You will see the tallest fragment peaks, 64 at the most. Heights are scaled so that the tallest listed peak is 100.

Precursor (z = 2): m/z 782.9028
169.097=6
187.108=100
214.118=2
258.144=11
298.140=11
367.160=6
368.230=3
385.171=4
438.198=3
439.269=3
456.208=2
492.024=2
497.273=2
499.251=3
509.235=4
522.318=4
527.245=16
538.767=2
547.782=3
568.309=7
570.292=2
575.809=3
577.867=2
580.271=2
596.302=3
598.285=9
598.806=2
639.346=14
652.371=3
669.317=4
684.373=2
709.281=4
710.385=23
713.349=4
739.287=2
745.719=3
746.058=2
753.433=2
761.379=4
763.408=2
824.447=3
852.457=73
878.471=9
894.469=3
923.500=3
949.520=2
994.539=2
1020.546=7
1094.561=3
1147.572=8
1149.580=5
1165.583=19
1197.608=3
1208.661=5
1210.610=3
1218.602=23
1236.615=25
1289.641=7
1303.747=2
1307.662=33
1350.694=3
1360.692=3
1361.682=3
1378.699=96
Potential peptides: {"APKAAEAAAAPAESAAPA": "firm, 99%"}
Mods: none | Molecular formula: C67H109N19O24 | Theoretical neutral mass: 1563.7893 Da | Precursor error: +1.1 ppm | Bonds covered: 13 of 17 | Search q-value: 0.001
What each peak is:
b2: 169.10
y2: 187.11
internal AAA: 214.12
y3: 258.14
internal PAE: 298.14
b4: 368.23
internal PAES: 385.17
b5: 439.27
internal PAESA: 456.21
internal PKAAE: 497.27
y6-H2O: 527.25
b6: 568.31
y7-H2O: 598.29
b7: 639.35
b8: 710.39
y8: 713.35
b9-H2O: 763.41
b10: 852.46
b11: 949.52
b12: 1020.55
b13: 1149.58
b14-H2O: 1218.60
b14: 1236.62
b15-H2O: 1289.64
b15: 1307.66
a16: 1350.69
b16-H2O: 1360.69
b16-NH3: 1361.68
b16: 1378.70

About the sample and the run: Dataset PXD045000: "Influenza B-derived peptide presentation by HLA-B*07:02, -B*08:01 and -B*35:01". Source organism: Homo sapiens. Experimental condition: strain: C1R.B*07:02; material: B-lymphoblastoid cells; genotype: transfected with HLA-B*07:02; treatment: uninfected; extract: HLA class I peptides immunopurified with W6/32 antibody; fraction: pool 6. Protease treatment was omitted before the peptides were measured. Instrument of acquisition: Q Exactive.